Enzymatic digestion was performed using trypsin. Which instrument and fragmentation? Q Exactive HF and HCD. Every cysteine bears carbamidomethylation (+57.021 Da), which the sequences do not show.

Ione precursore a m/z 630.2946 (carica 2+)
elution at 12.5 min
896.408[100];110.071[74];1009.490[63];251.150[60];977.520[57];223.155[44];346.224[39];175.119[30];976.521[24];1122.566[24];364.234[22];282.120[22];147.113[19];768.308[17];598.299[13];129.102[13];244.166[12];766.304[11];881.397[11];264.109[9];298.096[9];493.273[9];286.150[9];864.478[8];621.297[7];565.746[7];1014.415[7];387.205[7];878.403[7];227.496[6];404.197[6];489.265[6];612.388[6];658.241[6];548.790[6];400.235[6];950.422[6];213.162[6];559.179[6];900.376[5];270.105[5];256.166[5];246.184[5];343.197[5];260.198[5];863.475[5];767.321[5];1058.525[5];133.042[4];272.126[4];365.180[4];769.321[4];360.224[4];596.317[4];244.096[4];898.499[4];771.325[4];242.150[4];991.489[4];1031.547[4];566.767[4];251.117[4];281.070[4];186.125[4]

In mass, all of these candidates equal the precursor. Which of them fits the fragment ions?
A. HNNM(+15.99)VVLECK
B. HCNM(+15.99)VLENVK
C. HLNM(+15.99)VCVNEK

B fits best. The matched b and y ions number 1 for A, 10 for B and 4 for C.

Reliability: 0.99
Interpreted peaks:
* 110.07 = H immonium
* 147.11 = y1
* 598.30 = p-CH4SO²⁺
* 129.10 = y1-H2O
* 298.10 = b2
* 621.30 = p-H2O²⁺
* 1014.42 = b8
* 489.27 = y4
* 658.24 = b5
* 559.18 = b4
* 900.38 = b7
* 270.11 = a2
* 246.18 = y2
* 343.20 = y3-NH3
* 1058.53 = y9-CH4SO
* 133.04 = C(cam) immonium
* 360.22 = y3
* 898.50 = y8-CH4SO
* 771.33 = b6